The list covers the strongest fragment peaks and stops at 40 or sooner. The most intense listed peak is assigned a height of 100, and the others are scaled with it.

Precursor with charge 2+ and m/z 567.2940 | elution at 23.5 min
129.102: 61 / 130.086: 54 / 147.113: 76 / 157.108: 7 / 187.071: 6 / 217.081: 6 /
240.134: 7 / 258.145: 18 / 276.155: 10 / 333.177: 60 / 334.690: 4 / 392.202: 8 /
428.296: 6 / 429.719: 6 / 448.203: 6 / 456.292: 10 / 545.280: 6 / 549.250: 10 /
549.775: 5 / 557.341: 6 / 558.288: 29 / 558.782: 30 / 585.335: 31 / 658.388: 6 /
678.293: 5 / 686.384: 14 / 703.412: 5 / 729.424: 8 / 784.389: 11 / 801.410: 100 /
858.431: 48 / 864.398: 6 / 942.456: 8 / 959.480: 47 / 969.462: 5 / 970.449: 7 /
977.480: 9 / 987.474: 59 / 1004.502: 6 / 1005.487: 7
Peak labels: 147.11 y(1) +K, 276.16 y(2) +E, 333.18 y(3) +G, 448.20 y(4) +D, 549.25 y(5) +T, 678.29 y(6) +E, 864.40 y(8) +SV, 977.48 y(9) +I, 456.29 b(4), 585.34 b(5) +E, 686.38 b(6) +T, 801.41 b(7) +D, 858.43 b(8) +G, 429.72 b(8)^2+, 987.47 b(9) +E, 129.10 y(1)-H2O, 130.09 y(1)-NH3, 258.15 y(2)-H2O, 334.69 b(6)-H2O^2+, 784.39 b(7)-NH3, 392.20 b(7)-H2O^2+, 969.46 b(9)-H2O, 970.45 b(9)-NH3, 428.30 a(4), 557.34 a(5), 658.39 a(6), 959.48 a(9), 558.29 parent-H2O^2+, 558.78 parent-NH3^2+, 187.07 int(GE), 217.08 int(TD)
Matches:
#1 RISVETDGEK: 0.99
Chemical formula: C46H80N14O19 | Theoretical neutral mass: 1132.5724 Da | Mass error: +0.9 ppm | Source protein: rRNA 2'-O-methyltransferase fibrillarin (LOC113505088, A0A7E5WRK5) | Position in protein: 128-137 | Species: Trichoplusia ni | Measured neutral mass: 1132.573 Da | Order taken from the database: S3-V4

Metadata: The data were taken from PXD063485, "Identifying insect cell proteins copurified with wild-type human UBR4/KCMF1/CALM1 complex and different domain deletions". This sample is of Trichoplusia ni origin. Sample conditions: strain: High Five cells; material: purified recombinant human UBR4/KCMF1/CALM1 complex with copurified insect proteins; extract: HisTrap affinity and size-exclusion purification. Proteins were subjected to digestion with trypsin. Mass spectrometer: Orbitrap Exploris 480. Fragmentation method: HCD.